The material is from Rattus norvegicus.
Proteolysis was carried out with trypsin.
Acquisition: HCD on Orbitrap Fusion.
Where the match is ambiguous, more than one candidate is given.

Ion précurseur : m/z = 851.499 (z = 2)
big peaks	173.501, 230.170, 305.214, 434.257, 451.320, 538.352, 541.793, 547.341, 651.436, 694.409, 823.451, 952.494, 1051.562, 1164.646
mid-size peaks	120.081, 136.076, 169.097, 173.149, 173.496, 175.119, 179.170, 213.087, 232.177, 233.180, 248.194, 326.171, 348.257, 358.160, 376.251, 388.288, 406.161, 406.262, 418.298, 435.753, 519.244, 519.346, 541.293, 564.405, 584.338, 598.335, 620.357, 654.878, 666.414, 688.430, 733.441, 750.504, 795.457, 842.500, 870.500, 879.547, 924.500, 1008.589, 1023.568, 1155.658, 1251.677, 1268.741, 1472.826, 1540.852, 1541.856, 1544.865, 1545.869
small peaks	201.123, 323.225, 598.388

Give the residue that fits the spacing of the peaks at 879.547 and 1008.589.
They sit 129.042 apart, and that matches glutamate (E) (residue mass 129.043).

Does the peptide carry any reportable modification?
Yes; a TMTpro tag on the N-terminus and a TMTpro tag on K9.

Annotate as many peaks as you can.
451.320 y1+, 538.352 y2+, 651.436 y3+, 750.504 y4+, 879.547 y5+, 1008.589 y6+, 1155.658 y7+, 1268.741 y8+, 434.257 b1+, 547.341 b2+, 694.409 b3+, 823.451 b4+, 952.494 b5+, 1051.562 b6+, 1164.646 b7+, 1251.677 b8+, 406.262 a1+, 519.346 a2+, 666.414 a3+, 795.457 a4+, 924.500 a5+, 1023.568 a6+, 842.500 parent-H2O++, 201.123 int IS, 358.160 int EEV, 406.161 int FEE, 519.244 int LFEE, 120.081 imm(F), 305.214 cleaved tag

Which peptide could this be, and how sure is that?
[TMTpro]-ELFEEVISK[TMTpro] [high]

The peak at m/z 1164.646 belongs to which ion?
At m/z 1164.646 the ion is b7+, which denotes the first 7 residues (ELFEEVI), charge 1+.

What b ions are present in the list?
b1, b2, b3, b4, b5, b6, b7 and b8.